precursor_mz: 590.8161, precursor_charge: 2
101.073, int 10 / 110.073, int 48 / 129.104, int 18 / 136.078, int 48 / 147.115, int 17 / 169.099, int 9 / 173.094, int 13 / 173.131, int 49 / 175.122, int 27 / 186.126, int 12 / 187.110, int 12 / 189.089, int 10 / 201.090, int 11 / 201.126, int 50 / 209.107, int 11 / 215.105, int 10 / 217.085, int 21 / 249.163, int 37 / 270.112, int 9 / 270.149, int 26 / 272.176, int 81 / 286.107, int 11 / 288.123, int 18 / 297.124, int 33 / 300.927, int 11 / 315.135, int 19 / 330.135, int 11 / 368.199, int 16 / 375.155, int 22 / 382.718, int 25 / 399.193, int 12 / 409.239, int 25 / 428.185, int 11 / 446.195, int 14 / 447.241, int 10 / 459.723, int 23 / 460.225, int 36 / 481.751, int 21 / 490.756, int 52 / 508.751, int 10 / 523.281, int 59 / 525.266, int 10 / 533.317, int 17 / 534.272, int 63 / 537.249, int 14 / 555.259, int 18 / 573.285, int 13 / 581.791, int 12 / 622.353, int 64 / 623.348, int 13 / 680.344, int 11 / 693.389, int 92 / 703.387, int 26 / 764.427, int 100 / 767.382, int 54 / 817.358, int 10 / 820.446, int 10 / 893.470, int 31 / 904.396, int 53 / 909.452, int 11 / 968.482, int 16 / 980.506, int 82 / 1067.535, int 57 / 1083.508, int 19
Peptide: ISSEAAVNHPR (99%)
Modified residues: none; Error: +15.2 ppm; Matched intensity: 62%; Backbone bonds with an ion: 10 of 10; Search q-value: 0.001; Protein match: protein-serine/threonine phosphatase (CKN69_10850, A0A2R8A1A0); Species: Carnobacterium divergens; Termini: one end was not made by the enzyme; Stretches of unproven order: none
Annotation: y7 at 764.427 | y6 at 693.389 | y9 at 980.506 | y2 at 272.176 | y5 at 622.353 | y10²⁺ at 534.272 | y4 at 523.281 | y10 at 1067.535 | y9²⁺ at 490.756 | b2 at 201.126 | a2 at 173.131 | H immonium at 110.073 | y8 at 893.470 | y1 at 175.122 | b3-H2O at 270.149 | y3 at 409.239 | y7²⁺ at 382.718 | SSEA internal at 375.155 | y9-H2O²⁺ at 481.751 | SE internal at 217.085 | SEA internal at 288.123 | EA-CO internal at 173.094 | b4-H2O at 399.193 | EA internal at 201.090 | b9 at 909.452 | y10-H2O²⁺ at 525.266 | SE-CO internal at 189.089 | y8²⁺ at 447.241 | SEA-H2O internal at 270.112

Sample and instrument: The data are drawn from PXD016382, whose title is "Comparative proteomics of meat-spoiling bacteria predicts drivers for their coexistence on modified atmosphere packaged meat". The proteins were cleaved with trypsin. Spectra were recorded on Q Exactive HF-X using HCD fragmentation.